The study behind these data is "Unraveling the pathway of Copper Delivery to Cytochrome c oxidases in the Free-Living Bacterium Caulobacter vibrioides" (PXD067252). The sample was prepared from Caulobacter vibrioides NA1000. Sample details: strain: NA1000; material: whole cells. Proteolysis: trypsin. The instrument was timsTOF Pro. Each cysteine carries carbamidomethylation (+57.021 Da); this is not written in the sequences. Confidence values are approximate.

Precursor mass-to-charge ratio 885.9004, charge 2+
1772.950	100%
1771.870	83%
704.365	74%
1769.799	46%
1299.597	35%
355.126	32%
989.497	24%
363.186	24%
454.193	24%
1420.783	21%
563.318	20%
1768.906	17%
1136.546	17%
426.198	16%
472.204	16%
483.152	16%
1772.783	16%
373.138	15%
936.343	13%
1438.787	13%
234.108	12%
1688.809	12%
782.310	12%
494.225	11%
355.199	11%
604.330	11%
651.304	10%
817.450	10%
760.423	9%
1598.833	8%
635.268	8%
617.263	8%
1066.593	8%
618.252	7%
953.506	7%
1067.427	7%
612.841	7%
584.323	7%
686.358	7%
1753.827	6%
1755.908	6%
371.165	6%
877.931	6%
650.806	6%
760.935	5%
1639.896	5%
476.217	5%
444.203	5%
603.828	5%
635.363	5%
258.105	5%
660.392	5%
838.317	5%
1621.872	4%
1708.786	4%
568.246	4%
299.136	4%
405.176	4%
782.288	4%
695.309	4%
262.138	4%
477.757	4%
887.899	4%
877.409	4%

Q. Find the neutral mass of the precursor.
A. 1769.786 Da. Working: subtract the proton mass 1.00728 from the m/z, then multiply by 2.

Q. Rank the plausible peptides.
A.
1) EQDVYM(+15.99)GDIPLMTDK - confident

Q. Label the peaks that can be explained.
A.
  258.105 b2+
  262.138 y2+
  355.126 b3-H2O+
  363.186 y3+
  373.138 b3+
  454.193 b4-H2O+
  472.204 b4+
  476.217 y4-H2O+
  483.152 int(YM(+15.99)GD)
  494.225 y4+
  617.263 b5-H2O+
  618.252 b5-NH3+
  635.268 b5+
  686.358 y6-H2O+
  704.365 y6+
  782.310 b6+
  817.450 y7+
  936.343 b8-H2O+
  989.497 y9+
  1067.427 b9+
  1136.546 y10+
  1299.597 y11+

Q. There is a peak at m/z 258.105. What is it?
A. Assignment for m/z 258.105: b2+, i.e. the first 2 residues (EQ), charge 1+.

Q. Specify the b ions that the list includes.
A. b2, b3, b4, b5, b6 and b9.